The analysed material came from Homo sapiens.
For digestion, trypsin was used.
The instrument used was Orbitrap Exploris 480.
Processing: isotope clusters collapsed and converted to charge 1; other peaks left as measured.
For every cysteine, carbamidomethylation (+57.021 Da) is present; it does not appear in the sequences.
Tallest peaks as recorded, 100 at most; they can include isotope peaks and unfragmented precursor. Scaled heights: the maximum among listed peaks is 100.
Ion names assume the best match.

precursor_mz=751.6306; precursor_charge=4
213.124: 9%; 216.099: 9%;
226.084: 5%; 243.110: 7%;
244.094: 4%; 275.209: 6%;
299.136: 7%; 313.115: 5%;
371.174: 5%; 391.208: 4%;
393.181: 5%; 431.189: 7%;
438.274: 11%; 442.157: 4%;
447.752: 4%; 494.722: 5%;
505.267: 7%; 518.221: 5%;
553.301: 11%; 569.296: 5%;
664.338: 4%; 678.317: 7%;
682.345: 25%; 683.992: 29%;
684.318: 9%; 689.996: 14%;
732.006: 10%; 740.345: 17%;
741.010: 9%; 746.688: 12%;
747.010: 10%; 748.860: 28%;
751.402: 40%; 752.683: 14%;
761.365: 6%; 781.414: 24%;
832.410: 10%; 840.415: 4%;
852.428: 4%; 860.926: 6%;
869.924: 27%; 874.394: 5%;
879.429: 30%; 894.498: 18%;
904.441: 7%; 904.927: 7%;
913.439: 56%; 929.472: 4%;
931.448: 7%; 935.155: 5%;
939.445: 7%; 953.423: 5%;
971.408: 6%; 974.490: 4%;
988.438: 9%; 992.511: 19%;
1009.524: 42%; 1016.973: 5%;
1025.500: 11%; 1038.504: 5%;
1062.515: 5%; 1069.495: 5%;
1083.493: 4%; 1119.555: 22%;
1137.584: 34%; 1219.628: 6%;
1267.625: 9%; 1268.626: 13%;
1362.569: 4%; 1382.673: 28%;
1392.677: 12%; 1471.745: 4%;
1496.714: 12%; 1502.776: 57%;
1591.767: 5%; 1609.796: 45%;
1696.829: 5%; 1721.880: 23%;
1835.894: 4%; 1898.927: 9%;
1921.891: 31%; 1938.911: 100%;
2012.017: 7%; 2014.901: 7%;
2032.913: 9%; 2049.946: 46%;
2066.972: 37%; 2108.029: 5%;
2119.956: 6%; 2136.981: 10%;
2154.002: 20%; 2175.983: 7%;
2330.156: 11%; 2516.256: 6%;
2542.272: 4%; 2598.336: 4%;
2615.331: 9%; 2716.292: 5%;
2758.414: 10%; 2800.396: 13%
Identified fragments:
371.174 → b3-18
393.181 → y3
553.301 → y10^2+
879.429 → y8
974.490 → y9-18
992.511 → y9
1025.500 → b8
1219.628 → y11
1392.677 → y24-17^2+
1898.927 → b16
2012.017 → b17
2108.029 → b18-17
2516.256 → y22
2598.336 → y23-17
2615.331 → y23
Sequence: TTWVTK[+100.0160]HAAENPGKYNILGTNTIMDK
Reliability: 30%
Alternatives: TTWVTKHAAENPGK[+100.0160]YNILGTNTIMDK, 5%
Measured neutral mass: 3002.493 Da